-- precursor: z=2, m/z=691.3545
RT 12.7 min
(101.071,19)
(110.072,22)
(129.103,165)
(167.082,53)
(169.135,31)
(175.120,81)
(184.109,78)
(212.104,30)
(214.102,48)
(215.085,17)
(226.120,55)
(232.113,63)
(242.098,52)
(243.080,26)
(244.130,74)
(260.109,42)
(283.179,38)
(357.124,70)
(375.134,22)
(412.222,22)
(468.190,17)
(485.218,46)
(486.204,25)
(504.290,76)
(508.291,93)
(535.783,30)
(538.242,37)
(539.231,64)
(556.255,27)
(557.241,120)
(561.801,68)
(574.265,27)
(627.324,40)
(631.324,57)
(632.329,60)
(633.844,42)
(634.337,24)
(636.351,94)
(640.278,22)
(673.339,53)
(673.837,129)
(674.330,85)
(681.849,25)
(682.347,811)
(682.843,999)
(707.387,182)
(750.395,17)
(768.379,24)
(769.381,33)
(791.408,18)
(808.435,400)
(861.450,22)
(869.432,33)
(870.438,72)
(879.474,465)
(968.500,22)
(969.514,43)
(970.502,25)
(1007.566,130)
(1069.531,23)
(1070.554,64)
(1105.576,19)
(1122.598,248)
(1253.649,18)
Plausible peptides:
1. QMDKATAQGYLR - 99%
PTMs: none
Monoisotopic mass: 1380.6820 Da
Error: +9.0 ppm
Share of listed intensity explained: 73%
Matched peaks:
m/z 175.120: y1
m/z 508.291: y4
m/z 636.351: y5
m/z 707.387: y6
m/z 808.435: y7
m/z 879.474: y8
m/z 1007.566: y9
m/z 504.290: y9 2+
m/z 1122.598: y10
m/z 561.801: y10 2+
m/z 1253.649: y11
m/z 627.324: y11 2+
m/z 260.109: b2
m/z 375.134: b3
m/z 574.265: b5
m/z 791.408: y7-NH3
m/z 1105.576: y10-NH3
m/z 242.098: b2-H2O
m/z 243.080: b2-NH3
m/z 357.124: b3-H2O
m/z 485.218: b4-H2O
m/z 486.204: b4-NH3
m/z 556.255: b5-H2O
m/z 557.241: b5-NH3
m/z 101.071: a1
m/z 232.113: a2
m/z 682.347: p-H2O 2+
m/z 682.843: p-NH3 2+
m/z 244.130: DK internal
Likely also present: GGPVTVTHPEMVR/2 at m/z 690.36, with b3 212.104, b5 412.222, y5 631.324, y7 869.432, y8 968.500

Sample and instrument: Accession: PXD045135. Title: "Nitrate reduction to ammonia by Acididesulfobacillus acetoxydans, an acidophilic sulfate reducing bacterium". The sample originates from Acididesulfobacillus acetoxydans. Recorded for this sample: strain: DSM 29876; material: cells; medium: anoxic basal medium with glycerol and yeast extract; time: mid-exponential phase; treatment: nitrate as electron acceptor (20 mM nitrate). Enzymatic digestion was performed using trypsin. Instrument = Orbitrap Exploris 480; fragmentation = HCD.